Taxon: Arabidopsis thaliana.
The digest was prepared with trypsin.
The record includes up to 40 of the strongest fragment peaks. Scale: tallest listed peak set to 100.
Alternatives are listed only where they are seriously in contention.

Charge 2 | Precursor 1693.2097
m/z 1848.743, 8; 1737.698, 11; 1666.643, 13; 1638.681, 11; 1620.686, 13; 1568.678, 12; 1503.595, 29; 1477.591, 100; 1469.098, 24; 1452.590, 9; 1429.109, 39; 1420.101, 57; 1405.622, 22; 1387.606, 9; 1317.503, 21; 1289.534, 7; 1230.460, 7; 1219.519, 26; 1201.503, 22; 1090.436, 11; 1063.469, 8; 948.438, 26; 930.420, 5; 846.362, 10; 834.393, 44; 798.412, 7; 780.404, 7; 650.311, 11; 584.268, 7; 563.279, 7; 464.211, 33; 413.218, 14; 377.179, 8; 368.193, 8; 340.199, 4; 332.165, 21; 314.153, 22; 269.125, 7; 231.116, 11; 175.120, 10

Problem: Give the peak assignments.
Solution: {"y(1)": 175.12, "y(3)": 377.18, "y(4)": 464.21, "y(5)": 563.28, "y(6)": 650.31, "y(8)": 834.39, "y(9)": 948.44, "y(10)": 1063.47, "y(11)": 1230.46, "y(12)": 1317.50, "y(14)": 1503.60, "y(15)": 1666.64, "y(16)": 1737.70, "b(2)": 231.12, "b(3)": 332.17, "b(8)": 798.41, "b(13)": 1405.62, "y(9)-18": 930.42, "y(12)-98": 1219.52, "y(15)-98": 1568.68, "y(17)-17": 1848.74, "y(27)-98(2+)": 1429.11, "y(27)-18(2+)": 1469.10, "b(3)-18": 314.15, "b(4)-18": 413.22, "b(8)-18": 780.40, "b(13)-18": 1387.61, "internal PGN": 269.13, "internal VPGN": 368.19, "internal PGNVSE": 584.27}

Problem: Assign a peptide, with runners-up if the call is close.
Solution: VMTVPGNVSEFDEDQAYSVSS[Phospho]DNPSSVSSDR
Confidence: highly likely, 85%
Close rivals: VMTVPGNVSEFDEDQAYSVS[Phospho]SDNPSSVSSDR (less likely, 10%)
The peaks do not settle the modification site.

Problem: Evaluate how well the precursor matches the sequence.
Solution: The calculated m/z comes out at 1693.2061, for an error of +2.1 ppm.